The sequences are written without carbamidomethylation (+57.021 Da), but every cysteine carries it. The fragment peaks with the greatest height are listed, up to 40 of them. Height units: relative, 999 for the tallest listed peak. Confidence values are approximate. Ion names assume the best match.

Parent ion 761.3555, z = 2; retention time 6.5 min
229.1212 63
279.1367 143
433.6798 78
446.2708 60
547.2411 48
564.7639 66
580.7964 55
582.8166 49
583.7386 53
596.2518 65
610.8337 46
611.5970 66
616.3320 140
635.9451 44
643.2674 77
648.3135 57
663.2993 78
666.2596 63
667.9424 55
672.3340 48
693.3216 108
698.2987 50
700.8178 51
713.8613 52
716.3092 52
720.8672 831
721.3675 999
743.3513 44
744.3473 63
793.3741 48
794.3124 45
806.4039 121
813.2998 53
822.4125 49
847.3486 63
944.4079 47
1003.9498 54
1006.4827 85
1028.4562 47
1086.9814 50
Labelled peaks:
693.3216 y5
806.4039 y6 +I
1006.4827 y8 +EA
229.1212 b2 +LD
716.3092 b7
698.2987 b7-18
Top candidate: LDEASEAIEEM(+15.99)IR
Conf.: 0.90
Calculated mass: 1520.7028 Da
Error: -4.2 ppm
Explained intensity: 11%
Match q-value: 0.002
Protein match: PpiC-type peptidyl-prolyl cis-trans isomerase (Cthe_0555, A3DCW2)
Order taken from the database: L1-D2, E3-S5, E6-A7, E9-R13

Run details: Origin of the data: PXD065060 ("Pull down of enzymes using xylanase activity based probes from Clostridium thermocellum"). The biological material was derived from Acetivibrio thermocellus DSM 2360. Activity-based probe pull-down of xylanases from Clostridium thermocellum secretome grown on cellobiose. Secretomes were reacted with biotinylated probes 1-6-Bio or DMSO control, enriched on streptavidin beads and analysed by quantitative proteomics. Experimental condition: strain: DSM 2360; material: secretome; medium: MTC medium with cellobiose. The protein sample was treated with trypsin for digestion. The measurements were made on timsTOF HT.